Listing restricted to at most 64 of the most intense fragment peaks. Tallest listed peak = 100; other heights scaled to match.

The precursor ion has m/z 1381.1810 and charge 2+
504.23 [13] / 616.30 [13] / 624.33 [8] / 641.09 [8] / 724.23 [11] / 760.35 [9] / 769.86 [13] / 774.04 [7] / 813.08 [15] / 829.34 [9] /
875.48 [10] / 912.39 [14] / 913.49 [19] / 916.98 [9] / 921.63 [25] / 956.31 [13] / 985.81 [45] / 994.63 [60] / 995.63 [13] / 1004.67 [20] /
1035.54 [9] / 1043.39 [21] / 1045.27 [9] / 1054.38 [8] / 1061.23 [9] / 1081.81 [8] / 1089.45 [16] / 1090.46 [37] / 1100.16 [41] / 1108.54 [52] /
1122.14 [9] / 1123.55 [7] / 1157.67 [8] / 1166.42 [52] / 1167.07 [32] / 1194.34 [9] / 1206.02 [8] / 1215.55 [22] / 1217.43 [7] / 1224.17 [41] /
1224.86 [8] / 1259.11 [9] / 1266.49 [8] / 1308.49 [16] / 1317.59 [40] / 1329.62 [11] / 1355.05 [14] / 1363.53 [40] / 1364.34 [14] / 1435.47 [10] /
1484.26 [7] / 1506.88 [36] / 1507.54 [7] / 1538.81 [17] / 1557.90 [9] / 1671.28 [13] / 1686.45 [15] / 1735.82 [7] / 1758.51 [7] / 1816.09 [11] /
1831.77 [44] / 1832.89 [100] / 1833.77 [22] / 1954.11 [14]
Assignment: SLDDDLDGVPLDATEDSKKNEPIFK
Estimated confidence: 99%
Modifications: none
Formula: C119H189N29O46
Calculated mass: 2760.3341 Da
Matched intensity: 36%
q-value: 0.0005
Protein match: U2 snRNP-associated SURP motif-containing protein (U2SURP, O15042)
Protein positions: 731-755
Measured neutral mass: 2760.347 Da
Order not shown by the fragments: S1-D4, L6-D7, G8-V9, P10-D12, T14-D16, K19-E21, P22-K25
Fragment annotation:
y4 504.23
y7 875.48
y9 1090.46
y12 1435.47
y13 1506.88
y16 1831.77
y18++ 994.63
y20++ 1108.54
y21++ 1166.42
b7 774.04
b17 1758.51
y5-NH3 616.30
y11-NH3 1317.59
b6-H2O 641.09
b8-H2O 813.08
b9-H2O 912.39
b11-NH3 1123.55
b13-H2O 1308.49

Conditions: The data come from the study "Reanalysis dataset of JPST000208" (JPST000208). Taxon: Homo sapiens. Conditions of this sample: material: cultured cells; health: colorectal cancer; mixed cell lines: SW480 (non-metastatic) and SW620 (metastatic). Cleaved with trypsin. For these measurements the instrument was LTQ Orbitrap Velos. The fragment scans are low resolution (about ±0.5 m/z).